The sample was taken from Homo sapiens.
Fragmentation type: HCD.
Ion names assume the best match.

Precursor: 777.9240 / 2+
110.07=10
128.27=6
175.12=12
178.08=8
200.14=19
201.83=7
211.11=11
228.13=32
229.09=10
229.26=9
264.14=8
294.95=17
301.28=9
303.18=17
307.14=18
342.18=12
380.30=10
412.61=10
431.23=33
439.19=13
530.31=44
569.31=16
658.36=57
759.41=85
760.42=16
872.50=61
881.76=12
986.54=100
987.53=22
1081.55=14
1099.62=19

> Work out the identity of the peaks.
m/z 175.12: y1+ +R
m/z 303.18: y2+ +Q
m/z 431.23: y3+ +Q
m/z 530.31: y4+ +V
m/z 658.36: y5+ +Q
m/z 759.41: y6+ +T
m/z 872.50: y7+ +L
m/z 986.54: y8+ +N
m/z 1099.62: y9+ +L
m/z 228.13: b2+ +NL
m/z 342.18: b3+ +N
m/z 569.31: b5+ +NL
m/z 211.11: b2-NH3+
m/z 439.19: b4-NH3+
m/z 200.14: a2+
m/z 229.09: int(NN)

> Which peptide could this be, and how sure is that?
NLNNLNLTQVQQR
Match confidence: 0.99

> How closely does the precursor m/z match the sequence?
That is an error of +3.9 ppm, since the calculated m/z is 777.9210.

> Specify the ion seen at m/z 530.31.
The peak at m/z 530.31 comes from y4+, that is, the last 4 residues (VQQR), charge 1+.

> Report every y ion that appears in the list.
y1, y2, y3, y4, y5, y6, y7, y8 and y9.